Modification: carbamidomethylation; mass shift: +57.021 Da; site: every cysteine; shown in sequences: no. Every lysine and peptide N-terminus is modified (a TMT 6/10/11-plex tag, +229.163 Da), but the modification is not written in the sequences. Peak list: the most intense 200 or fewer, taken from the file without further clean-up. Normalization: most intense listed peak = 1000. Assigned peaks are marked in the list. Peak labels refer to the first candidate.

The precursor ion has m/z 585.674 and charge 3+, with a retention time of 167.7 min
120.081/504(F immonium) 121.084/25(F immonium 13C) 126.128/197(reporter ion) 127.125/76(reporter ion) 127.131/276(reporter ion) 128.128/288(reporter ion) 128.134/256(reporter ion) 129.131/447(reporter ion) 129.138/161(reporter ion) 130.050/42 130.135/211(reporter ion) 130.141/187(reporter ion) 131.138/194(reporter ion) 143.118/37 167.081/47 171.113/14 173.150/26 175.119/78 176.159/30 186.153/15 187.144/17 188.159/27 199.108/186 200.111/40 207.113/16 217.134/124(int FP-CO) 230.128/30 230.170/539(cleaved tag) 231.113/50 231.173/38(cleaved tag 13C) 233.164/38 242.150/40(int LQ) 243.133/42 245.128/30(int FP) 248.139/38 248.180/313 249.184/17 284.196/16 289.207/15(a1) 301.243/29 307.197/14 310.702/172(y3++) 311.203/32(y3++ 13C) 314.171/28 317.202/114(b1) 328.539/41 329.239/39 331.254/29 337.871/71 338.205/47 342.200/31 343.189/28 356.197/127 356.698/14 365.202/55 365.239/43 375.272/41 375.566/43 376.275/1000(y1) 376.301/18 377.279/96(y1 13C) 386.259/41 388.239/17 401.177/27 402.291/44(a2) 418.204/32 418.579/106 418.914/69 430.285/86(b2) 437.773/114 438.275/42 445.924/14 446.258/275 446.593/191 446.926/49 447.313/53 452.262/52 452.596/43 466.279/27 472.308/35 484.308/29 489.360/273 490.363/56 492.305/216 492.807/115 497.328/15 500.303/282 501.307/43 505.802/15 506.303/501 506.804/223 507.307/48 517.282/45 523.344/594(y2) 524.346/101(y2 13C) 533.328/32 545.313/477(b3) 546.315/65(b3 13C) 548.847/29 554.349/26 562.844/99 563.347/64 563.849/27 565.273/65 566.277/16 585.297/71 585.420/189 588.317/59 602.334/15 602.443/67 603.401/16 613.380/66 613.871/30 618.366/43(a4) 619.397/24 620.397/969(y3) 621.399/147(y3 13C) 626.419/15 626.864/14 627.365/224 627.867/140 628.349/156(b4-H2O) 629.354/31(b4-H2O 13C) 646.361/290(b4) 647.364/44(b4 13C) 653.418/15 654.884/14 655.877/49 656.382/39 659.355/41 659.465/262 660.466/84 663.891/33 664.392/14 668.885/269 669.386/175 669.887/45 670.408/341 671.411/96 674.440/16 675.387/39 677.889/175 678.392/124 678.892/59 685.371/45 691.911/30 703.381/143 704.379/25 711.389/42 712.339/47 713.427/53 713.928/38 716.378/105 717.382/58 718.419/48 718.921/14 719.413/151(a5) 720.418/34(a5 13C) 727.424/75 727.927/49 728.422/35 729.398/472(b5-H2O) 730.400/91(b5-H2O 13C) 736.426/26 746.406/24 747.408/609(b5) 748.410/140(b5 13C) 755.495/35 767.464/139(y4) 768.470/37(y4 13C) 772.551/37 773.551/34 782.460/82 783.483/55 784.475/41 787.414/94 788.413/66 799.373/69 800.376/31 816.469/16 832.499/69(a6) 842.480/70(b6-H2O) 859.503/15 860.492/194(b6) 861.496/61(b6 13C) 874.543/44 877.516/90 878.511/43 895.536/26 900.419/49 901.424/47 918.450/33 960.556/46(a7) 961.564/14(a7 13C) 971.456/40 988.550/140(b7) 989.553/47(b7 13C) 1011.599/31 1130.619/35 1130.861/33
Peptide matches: {"SLDTTLQFPFK": "near certain, 99%"}
Modified residues: only the fixed ones; Chemical formula: C77[13C]8H133N15[15N]2O22; Calculated monoisotopic mass: 1754.0020 Da; Backbone bonds with an ion: 10 of 10; From protein: Proto-oncogene vav (VAV1, P15498); Location: 756-766; Residues whose order the peaks leave open: none
Probably mixed in: VGNLGLATSFFNER (3+), giving y1 175.119, b2 386.259, y3 418.204, b3 500.303, y4 565.273, b5 670.408, y5 712.339, y6 799.373, y7 900.419, y8 971.456

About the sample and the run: The sample was sourced from Homo sapiens. Sample details: material: lung tissue; clinical group: never-smoker lung adenocarcinoma without EGFR or ALK alteration; extract: tryptic peptides, high-pH reversed-phase fraction, global proteome; fraction: 20. enzyme=trypsin. The peptide ions were fragmented by HCD; the mass spectrometer was Q Exactive.